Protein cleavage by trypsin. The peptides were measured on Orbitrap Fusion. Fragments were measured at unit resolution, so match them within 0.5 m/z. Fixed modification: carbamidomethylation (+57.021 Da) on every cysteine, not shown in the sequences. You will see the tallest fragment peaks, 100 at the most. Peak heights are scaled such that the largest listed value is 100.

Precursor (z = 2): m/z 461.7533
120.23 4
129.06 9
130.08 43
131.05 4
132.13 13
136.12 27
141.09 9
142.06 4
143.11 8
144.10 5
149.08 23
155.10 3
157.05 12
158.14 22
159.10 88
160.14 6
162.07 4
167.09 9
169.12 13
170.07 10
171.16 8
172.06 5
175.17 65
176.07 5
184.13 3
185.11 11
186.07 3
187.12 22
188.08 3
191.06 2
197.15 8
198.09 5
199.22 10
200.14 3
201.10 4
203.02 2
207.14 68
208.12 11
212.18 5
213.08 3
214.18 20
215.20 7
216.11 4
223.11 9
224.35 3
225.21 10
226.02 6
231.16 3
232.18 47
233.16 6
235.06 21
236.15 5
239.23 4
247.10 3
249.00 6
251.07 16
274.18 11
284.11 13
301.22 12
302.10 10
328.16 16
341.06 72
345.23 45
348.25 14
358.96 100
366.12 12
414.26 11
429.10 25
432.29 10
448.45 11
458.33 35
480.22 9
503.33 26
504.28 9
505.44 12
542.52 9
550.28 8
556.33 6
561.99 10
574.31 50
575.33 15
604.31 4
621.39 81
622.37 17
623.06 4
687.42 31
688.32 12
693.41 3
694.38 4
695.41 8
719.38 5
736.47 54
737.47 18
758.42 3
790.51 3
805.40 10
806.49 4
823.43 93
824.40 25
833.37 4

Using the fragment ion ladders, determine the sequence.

A neutral mass of 921.492 Da follows from the precursor at m/z 461.7533 with charge 2+.

y series (read from the C-terminus; start 19.018, water plus a proton):
y1 175.17: +156.15 = R
y3 345.23: +170.06 = a gap consistent with A + V, or G + L/I
y4 458.33: +113.10 = L/I
y5 621.39: +163.06 = Y
y6 736.47: +115.08 = D
y7 823.43: +86.96 = S
Subtracting the last y ion from MH+: 99.07 = V

Combined: VSDYL{170.06}R. These steps give only the mass of each gap. Read L as L or I.

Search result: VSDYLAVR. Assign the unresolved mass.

170.06: AV, 170.106 by calculation
Whole peptide: calculated 921.492 Da, measured 921.492.

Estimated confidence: high, 99%
Fragment ions: 136.12: Imm-Y | 158.14: y1-NH3 | 159.10: a2 | 169.12: b2-H2O | 175.17: y1 | 187.12: b2 | 274.18: y2 or a3 | 284.11: b3-H2O | 345.23: y3 | 458.33: y4 | 621.39: y5 | 622.37: y5 isotope | 719.38: y6-NH3 | 736.47: y6 | 737.47: y6 isotope | 805.40: y7-H2O | 823.43: y7 | 824.40: y7 isotope